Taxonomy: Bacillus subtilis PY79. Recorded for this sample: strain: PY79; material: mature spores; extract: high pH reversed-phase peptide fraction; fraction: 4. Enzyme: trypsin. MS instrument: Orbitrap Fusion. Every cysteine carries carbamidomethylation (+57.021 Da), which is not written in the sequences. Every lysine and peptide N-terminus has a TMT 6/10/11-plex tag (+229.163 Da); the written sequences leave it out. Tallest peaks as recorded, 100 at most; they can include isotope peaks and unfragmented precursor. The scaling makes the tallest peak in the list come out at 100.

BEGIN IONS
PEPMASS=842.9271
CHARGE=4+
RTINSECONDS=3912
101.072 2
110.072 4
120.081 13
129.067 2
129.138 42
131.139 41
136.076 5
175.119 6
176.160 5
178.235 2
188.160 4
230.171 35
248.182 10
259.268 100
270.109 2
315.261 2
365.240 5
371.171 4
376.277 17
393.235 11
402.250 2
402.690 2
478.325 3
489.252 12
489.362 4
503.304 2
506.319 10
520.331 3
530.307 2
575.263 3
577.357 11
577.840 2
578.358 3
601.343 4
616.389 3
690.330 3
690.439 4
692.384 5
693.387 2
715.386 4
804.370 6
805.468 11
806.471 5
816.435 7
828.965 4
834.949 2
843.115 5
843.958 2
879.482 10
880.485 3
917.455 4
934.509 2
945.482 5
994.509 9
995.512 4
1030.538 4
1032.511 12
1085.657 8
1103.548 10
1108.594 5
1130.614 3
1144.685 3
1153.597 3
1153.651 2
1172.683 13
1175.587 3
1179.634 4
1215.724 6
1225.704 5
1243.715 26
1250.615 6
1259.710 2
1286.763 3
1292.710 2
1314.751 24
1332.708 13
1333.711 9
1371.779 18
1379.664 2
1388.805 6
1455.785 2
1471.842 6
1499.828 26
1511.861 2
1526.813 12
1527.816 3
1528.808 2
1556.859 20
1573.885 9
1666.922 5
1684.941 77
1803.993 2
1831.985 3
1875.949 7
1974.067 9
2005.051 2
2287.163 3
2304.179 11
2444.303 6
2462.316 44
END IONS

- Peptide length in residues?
  The peptide is 27 residues long.

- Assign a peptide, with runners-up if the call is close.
  1. KQNQQSAAGQGQFGTEFASETNAQQVR, 0.99

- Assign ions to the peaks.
  129.14: tag reporter
131.14: tag reporter
230.17: intact tag
1243.72: b7
1499.83: b10
1314.75: b8
1556.86: b11
1371.78: b9
1172.68: b6
120.08: imm. F
1032.51: y9
1103.55: y10
1085.66: b5
816.44: y7
175.12: y1
1471.84: a10
1250.62: y11
1215.72: a7
1225.70: b7-H2O
1666.92: b12-H2O
945.48: y8
601.34: y5
371.17: internal-QNQ
715.39: y6
1831.99: b13
1144.69: a6
1286.76: a8
690.33: y12++
577.84: b6-H2O++
1803.99: a13
402.25: y3
530.31: y4
1379.66: y12
101.07: imm. Q

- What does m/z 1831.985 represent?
  The peak at m/z 1831.985 belongs to b13, i.e. the first 13 residues (KQNQQSAAGQGQF), charge 1+.

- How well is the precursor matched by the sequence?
  The theoretical m/z is 842.9300, which gives an error of -3.5 ppm.